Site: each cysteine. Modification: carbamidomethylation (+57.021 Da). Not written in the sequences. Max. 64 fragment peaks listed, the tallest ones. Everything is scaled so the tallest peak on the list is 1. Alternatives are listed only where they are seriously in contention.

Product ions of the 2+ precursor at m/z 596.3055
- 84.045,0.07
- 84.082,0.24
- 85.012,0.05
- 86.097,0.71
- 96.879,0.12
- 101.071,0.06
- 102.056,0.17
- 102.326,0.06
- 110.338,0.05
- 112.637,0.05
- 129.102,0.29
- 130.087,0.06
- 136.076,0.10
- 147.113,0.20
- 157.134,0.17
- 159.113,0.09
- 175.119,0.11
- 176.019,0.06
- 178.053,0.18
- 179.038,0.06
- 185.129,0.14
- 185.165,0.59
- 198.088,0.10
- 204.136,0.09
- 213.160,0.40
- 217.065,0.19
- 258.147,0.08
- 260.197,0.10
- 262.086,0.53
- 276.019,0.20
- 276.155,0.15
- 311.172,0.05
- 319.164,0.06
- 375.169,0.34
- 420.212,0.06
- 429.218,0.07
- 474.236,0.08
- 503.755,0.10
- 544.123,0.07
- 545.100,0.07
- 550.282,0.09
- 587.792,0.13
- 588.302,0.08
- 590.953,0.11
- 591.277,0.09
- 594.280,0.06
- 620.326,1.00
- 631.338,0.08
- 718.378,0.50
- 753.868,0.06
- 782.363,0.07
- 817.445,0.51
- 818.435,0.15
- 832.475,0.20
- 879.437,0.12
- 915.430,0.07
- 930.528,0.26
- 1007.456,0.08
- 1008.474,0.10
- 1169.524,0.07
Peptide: M[+15.9949]NLVSNEQIK (confidence 99%)
Elemental formula: C49H86N14O18S | Calculated monoisotopic mass: 1190.5965 Da | Backbone bonds with an ion: 6 of 9 | Protein match: Ribonuclease 3 (RNT1, Q02555) | Taxon: Saccharomyces cerevisiae | Order taken from the database: M1-N2, N6-Q8
Fragment matches: imm E-H2O = 84.045; imm K-NH3 = 84.082; imm L/I = 86.097; imm Q = 101.071; imm E = 102.056; y1-H2O = 129.102; y1-NH3 = 130.087; y1 = 147.113; b2-CH4SO = 198.088; y2 = 260.197; b2 = 262.086; b3-CH4SO = 311.172; b3 = 375.169; b4 = 474.236; p-NH3²⁺ = 587.792; y5 = 631.338; y6 = 718.378; y7 = 817.445; y8 = 930.528

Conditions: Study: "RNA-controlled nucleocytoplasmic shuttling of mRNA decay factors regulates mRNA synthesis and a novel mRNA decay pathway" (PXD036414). Material from Saccharomyces cerevisiae was analysed. Sample details: treatment: anti-FLAG pull-down (bait Xrn1-FLAG); extract: SDS-PAGE in-gel tryptic digest. Proteins were subjected to digestion with trypsin. Fragment spectra were generated by HCD and measured on Q Exactive.